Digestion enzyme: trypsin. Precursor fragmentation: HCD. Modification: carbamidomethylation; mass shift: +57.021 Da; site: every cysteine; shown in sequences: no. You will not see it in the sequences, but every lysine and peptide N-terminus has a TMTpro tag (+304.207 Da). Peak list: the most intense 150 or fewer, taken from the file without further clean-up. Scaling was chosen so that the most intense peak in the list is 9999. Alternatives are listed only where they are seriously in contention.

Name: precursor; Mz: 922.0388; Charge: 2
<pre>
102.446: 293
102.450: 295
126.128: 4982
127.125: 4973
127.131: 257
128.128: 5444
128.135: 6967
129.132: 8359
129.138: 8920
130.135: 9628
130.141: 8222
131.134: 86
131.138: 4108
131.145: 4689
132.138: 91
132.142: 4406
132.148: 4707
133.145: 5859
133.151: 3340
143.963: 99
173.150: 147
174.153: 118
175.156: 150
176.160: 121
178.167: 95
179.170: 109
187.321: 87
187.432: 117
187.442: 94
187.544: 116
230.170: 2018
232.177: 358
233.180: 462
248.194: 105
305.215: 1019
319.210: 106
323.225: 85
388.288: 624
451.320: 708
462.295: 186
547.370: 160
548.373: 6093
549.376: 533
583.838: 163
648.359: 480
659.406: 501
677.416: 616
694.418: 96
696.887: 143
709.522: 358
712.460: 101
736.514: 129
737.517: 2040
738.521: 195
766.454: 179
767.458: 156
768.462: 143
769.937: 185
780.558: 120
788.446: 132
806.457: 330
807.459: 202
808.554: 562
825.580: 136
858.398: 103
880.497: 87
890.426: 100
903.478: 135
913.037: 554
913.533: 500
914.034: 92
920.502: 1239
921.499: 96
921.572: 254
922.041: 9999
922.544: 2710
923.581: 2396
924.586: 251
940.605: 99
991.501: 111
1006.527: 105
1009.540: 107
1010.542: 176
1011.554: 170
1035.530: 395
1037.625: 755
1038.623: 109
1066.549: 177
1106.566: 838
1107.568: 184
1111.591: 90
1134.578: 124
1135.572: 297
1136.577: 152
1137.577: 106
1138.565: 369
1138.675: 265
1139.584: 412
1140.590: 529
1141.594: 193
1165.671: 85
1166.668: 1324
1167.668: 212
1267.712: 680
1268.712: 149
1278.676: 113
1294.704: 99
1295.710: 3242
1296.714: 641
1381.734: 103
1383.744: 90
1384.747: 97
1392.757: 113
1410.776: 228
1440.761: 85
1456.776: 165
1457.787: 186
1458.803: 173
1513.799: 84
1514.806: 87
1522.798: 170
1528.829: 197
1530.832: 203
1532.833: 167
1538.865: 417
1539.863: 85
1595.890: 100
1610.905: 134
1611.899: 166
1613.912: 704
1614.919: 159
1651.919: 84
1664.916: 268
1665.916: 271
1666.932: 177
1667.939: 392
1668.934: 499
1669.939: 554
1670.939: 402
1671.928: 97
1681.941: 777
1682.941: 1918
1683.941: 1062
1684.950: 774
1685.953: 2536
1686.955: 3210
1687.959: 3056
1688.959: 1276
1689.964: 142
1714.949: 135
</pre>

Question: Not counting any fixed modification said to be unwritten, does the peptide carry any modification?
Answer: None.

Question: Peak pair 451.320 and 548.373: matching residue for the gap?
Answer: The gap amounts to 97.053; the matching residue is proline (P) at residue mass 97.053.

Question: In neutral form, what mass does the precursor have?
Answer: The expression (m/z − 1.00728) × 2 evaluates to 1842.063 Da.

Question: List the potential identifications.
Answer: KADNEEPK
Confidence: almost certain
Runners-up: none

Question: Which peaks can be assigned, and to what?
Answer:
- tag reporter, 126.128
- tag reporter, 127.125
- tag reporter, 127.131
- tag reporter, 128.128
- tag reporter, 128.135
- tag reporter, 129.132
- tag reporter, 129.138
- tag reporter, 130.135
- tag reporter, 130.141
- tag reporter, 131.134
- tag reporter, 131.138
- tag reporter, 131.145
- tag reporter, 132.138
- tag reporter, 132.142
- tag reporter, 132.148
- tag reporter, 133.145
- tag reporter, 133.151
- whole tag, 305.215
- y1, 451.320
- y2, 548.373
- y2 13C, 549.376
- b5++, 583.838
- b6++, 648.359
- y3-H2O, 659.406
- y3, 677.416
- b7++, 696.887
- a1, 709.522
- b1, 737.517
- b1 13C, 738.521
- a2, 780.558
- y4-H2O, 788.446
- y4, 806.457
- y4 13C, 807.459
- b2, 808.554
- y5-NH3, 903.478
- p-H2O++, 913.037
- p-H2O++ 13C, 913.533
- p-H2O++ 13C2, 914.034
- p++, 922.041
- p++ 13C, 922.544
- y6, 1035.530
- b4, 1037.625
- b4 13C, 1038.623
- y7, 1106.566
- y7 13C, 1107.568
- a5, 1138.675
- b5, 1166.668
- b5 13C, 1167.668
- a6, 1267.712
- a6 13C, 1268.712
- b6-NH3, 1278.676
- b6, 1295.710
- b6 13C, 1296.714
- b7, 1392.757

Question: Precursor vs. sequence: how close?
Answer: The calculated value is m/z 922.0407, and the resulting error is -2.1 ppm.

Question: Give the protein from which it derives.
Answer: Nuclear pore complex protein Nup153 (NUP153, P49790, Homo sapiens), residues 1121 to 1128.